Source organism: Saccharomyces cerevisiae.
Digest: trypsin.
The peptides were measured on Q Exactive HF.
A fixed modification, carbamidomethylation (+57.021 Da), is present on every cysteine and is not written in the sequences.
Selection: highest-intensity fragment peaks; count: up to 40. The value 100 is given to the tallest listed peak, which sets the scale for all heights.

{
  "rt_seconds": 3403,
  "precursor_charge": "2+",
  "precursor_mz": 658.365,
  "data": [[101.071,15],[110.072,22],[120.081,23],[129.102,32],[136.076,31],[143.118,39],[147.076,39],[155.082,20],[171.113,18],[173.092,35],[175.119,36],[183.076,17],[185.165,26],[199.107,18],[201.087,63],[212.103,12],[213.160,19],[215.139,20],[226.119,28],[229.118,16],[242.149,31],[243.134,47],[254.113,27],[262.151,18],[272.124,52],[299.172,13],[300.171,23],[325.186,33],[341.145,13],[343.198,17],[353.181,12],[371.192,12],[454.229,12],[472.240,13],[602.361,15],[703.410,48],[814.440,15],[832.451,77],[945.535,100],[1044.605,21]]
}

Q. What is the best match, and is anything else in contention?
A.
1) EAAVIETQLVSR [high]

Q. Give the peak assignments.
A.
175.119,y1
262.151,y2
602.361,y5
703.410,y6
832.451,y7
945.535,y8
1044.605,y9
201.087,b2
272.124,b3
371.192,b4
814.440,y7-H2O
183.076,b2-H2O
254.113,b3-H2O
353.181,b4-H2O
173.092,a2
343.198,a4
143.118,int AV-CO
171.113,int AV
185.165,int VI-CO
213.160,int VI
215.139,int IE-CO
242.149,int QL
243.134,int IE
472.240,int IETQ
101.071,imm. Q